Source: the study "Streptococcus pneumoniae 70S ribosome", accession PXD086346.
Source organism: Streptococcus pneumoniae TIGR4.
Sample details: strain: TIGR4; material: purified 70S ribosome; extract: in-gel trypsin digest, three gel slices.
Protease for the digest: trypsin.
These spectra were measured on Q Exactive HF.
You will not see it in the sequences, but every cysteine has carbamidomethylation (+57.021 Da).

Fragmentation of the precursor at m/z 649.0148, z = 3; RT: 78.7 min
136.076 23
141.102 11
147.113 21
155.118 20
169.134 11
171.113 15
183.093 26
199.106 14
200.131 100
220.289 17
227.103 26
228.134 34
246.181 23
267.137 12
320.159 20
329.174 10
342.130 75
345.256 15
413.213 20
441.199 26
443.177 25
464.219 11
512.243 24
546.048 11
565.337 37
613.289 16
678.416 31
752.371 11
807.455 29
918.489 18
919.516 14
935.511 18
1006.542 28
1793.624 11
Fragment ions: 136.076 is imm. Y | 147.113 is y1 | 228.134 is b2 | 246.181 is y2 | 320.159 is GYV internal | 342.130 is PED internal | 345.256 is y3 | 441.199 is PEDV internal | 443.177 is TPED internal | 565.337 is y5 | 678.416 is y6 | 807.455 is y7 | 918.489 is y8-NH3 | 935.511 is y8 | 1006.542 is y9
Candidate: NITPEDVAVAQELGYVVK (confident, 99%)
Monoisotopic mass: 1944.0204 Da
Share of listed intensity explained: 53%
Cleavages seen: 9 of 17
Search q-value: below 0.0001
Species: Streptococcus pneumoniae
Residues whose order the peaks leave open: N1-I2, T3-V9, G14-Y15